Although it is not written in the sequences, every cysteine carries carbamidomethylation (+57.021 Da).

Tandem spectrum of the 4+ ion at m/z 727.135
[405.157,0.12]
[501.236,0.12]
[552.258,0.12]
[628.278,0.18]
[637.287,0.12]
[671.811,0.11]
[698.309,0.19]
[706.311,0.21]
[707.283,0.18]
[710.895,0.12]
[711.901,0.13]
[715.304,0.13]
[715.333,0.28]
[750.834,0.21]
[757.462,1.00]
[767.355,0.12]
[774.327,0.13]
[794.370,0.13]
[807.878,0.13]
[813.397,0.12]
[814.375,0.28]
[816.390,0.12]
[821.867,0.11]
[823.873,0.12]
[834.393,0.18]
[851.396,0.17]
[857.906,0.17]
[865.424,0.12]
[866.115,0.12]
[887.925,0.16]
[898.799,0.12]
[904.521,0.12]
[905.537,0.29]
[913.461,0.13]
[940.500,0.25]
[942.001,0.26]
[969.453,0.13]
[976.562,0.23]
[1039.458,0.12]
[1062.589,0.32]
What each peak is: 757.46 y6, 904.52 y7, 1062.59 y9, 710.90 y13^2+, 940.50 y18^2+, 865.42 y23^3+, 913.46 b17-H2O^2+
Best match: LVVWDIHYPSSTSSSAISAFPFIKPR
Probability correct: 60%
Lower-ranked matches: none found
Observed mass: 2904.511 Da

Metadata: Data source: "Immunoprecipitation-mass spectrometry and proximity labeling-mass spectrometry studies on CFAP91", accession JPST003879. This one is from Mus musculus. Sample details: method: nanoLC-MS/MS, timsTOF Pro. The digestion used trypsin.